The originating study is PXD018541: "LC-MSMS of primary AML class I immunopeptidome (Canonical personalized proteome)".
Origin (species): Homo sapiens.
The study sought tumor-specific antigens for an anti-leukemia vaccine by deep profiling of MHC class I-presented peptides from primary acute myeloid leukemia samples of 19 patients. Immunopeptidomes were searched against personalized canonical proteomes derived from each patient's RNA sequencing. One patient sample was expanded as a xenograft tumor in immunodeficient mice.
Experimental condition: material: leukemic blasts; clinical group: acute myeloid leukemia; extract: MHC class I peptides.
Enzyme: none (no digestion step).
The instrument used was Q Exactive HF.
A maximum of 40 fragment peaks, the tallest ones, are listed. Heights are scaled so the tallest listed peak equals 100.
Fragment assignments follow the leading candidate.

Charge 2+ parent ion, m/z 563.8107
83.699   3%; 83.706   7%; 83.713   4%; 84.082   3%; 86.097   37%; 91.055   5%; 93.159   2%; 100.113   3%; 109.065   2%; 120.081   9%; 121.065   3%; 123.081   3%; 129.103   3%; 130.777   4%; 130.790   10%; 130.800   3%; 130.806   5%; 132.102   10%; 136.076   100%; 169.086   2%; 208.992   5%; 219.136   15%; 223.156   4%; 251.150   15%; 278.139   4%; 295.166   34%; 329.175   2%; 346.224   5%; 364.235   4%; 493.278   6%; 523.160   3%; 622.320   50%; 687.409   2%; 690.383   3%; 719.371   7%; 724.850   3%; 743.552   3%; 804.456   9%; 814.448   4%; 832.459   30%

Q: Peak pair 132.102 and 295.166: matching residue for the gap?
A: The gap equals 163.064 and corresponds to tyrosine (Y), which has a residue mass of 163.063.

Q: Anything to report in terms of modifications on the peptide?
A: Modifications to report: none.

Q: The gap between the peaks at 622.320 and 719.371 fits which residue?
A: Spacing 97.051 -> proline (P), residue mass 97.053.

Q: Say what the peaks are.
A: imm(L/I) 86.10 | y_1 132.10 | imm(Y) 136.08 | a_2 223.16 | b_2 251.15 | y_2 295.17 | b_3-H2O 346.22 | b_3 364.24 | b_4 493.28 | b_5 622.32 | b_6 719.37 | b_7-H2O 814.45 | b_7 832.46

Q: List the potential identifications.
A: HLLEEPIYL 0.99